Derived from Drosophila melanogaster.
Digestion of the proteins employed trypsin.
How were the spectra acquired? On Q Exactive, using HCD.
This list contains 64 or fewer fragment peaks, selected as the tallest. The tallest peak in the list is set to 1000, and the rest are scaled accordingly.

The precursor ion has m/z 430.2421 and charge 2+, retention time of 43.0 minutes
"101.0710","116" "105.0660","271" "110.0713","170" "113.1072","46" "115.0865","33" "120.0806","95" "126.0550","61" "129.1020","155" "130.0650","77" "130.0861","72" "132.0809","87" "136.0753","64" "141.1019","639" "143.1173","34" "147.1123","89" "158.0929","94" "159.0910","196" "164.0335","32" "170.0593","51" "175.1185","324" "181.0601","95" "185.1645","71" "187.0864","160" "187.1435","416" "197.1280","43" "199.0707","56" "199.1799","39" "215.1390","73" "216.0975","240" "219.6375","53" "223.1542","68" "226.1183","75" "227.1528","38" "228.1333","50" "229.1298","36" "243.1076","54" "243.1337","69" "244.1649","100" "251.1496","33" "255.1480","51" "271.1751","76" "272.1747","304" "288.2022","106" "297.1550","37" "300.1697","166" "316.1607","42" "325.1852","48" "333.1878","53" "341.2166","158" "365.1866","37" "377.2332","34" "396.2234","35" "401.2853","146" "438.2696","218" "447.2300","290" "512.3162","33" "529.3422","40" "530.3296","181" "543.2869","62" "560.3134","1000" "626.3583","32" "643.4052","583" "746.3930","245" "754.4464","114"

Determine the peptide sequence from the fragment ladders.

Precursor at m/z 430.2421 and 2+, hence neutral mass 858.470 Da.

y ladder, read from the C-terminal end, beginning with water plus a proton (19.018):
y1 175.1185: +156.1007 = R
y3 333.1878: +158.0693 = a gap, perhaps A + S, or G + T
y4 447.2300: +114.0422 = N
y5 560.3134: +113.0834 = L/I
y6 746.3930: +186.0796 = W
Last y ion to whole peptide (MH+): 113.08 = L/I

Result: LWLN[158.0693 Da]R, incomplete where a mass is shown. Each L may be isoleucine.

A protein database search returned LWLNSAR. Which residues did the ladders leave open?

Gap 158.0693 -> SA (158.069)
Calculated mass 858.471 Da; observed 858.470 Da.

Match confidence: very high
Ion assignments:
158.0929: y1-NH3
159.0910: W immonium
175.1185: y1
229.1298: y2-NH3
272.1747: a2
300.1697: b2
316.1607: y3-NH3
333.1878: y3
365.1866: y6-NH3(2+)
447.2300: y4
543.2869: y5-NH3
560.3134: y5
746.3930: y6